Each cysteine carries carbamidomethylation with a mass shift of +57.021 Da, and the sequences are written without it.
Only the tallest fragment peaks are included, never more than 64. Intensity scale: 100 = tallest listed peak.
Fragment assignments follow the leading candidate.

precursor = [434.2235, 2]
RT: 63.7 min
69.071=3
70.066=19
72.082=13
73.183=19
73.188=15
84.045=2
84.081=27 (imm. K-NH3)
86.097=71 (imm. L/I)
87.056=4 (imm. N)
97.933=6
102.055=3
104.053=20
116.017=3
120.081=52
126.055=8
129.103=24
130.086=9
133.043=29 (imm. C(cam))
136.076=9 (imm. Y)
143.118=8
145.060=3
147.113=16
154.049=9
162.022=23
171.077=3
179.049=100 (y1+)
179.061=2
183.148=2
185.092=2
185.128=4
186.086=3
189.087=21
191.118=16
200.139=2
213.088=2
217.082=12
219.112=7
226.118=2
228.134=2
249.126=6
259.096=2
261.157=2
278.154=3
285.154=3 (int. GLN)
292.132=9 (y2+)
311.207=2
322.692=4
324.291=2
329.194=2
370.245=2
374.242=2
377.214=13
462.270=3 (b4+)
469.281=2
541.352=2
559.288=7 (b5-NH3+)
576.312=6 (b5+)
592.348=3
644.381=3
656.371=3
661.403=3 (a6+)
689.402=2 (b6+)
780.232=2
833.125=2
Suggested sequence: KYGLNIC 75%
Neutral mass: 866.432 Da

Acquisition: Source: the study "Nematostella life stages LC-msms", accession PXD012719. The sample comes from Nematostella vectensis. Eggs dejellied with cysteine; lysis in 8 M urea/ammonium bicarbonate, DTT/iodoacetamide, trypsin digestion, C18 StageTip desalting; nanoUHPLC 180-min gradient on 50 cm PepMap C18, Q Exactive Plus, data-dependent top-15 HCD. Protein cleavage by trypsin. Fragmentation by HCD.